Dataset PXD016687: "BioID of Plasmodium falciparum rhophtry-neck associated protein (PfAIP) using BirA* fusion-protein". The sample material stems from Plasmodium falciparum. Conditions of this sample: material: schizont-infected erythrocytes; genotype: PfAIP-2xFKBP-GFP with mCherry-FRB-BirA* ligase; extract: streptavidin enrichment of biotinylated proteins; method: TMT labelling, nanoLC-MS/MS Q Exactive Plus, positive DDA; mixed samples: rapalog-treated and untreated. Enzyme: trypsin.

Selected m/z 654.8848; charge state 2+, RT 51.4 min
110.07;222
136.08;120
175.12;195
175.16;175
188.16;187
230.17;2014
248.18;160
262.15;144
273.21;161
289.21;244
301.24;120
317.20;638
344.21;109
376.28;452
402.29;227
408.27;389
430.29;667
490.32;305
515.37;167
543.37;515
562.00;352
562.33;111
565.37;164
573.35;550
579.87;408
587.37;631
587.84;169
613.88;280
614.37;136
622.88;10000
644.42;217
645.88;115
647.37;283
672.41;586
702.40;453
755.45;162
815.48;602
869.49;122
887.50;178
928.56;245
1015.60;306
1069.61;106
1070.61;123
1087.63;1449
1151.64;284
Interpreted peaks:
376.28 y1 +K(tmt)
490.32 y2 +N
317.20 b1 +(tmt)-S
430.29 b2 +L
543.37 b3 +L
672.41 b4 +E
573.35 y3-CH4SO
702.40 y4-CH4SO
815.48 y5-CH4SO
928.56 y6-CH4SO
755.45 b5-CH4SO
869.49 b6-CH4SO
289.21 a1
402.29 a2
515.37 a3
644.42 a4
622.88 parent-CH4SO²⁺
645.88 parent-H2O²⁺
230.17 intact tag
Call: (tmt)-SLLEM(ox)NK(tmt) [0.99]
Molecular formula: C51[13C]8H103N11[15N]2O17S
Mass error: +2.0 ppm
Matched intensity: 72%
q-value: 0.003
Measured neutral mass: 1307.755 Da
Specificity: one end was not made by the enzyme
Order not shown by the fragments: none